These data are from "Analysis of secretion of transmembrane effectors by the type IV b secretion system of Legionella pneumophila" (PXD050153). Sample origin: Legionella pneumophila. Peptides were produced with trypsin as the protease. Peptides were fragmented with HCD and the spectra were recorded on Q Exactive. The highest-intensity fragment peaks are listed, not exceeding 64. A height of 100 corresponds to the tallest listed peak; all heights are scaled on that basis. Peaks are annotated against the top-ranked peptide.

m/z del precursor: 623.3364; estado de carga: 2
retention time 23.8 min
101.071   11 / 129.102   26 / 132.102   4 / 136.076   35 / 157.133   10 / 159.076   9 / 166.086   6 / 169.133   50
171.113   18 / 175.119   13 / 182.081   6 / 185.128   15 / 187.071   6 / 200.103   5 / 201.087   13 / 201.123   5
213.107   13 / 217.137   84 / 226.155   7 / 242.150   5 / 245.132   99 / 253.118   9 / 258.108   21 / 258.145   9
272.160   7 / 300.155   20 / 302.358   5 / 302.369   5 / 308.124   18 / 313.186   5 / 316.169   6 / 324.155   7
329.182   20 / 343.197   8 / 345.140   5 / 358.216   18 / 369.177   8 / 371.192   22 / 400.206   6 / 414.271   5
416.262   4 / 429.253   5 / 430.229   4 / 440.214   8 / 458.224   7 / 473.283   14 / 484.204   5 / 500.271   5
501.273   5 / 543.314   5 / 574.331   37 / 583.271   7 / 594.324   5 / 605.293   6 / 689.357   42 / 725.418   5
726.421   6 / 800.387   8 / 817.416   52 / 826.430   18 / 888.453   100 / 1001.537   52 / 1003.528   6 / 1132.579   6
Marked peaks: y1 +R (175.119), y4 +GAI (416.262), y5 +G (473.283), y6 +T (574.331), y7 +D (689.357), y8 +Q (817.416), y9 +A (888.453), y10 +I (1001.537), y10^2 (501.273), y11 +M (1132.579), b2 +LM (245.132), b3 +I (358.216), b4 +A (429.253), y8-17 (800.387), y8-18^2 (400.206), a2 (217.137), int IA-28 (157.133), int TG (159.076), int IA (185.128), int AQ (200.103), int GAI (242.150), int IAQ (313.186), int MIA (316.169), int QDT (345.140), immonium Q (101.071)
First choice: LMIAQDTGGAIR, 0.99
Modified residues: none
Chemical formula: C52H92N16O17S
Calculated mass: 1244.6547 Da
Backbone bonds with an ion: 9 of 11
Order not shown by the fragments: G9-I11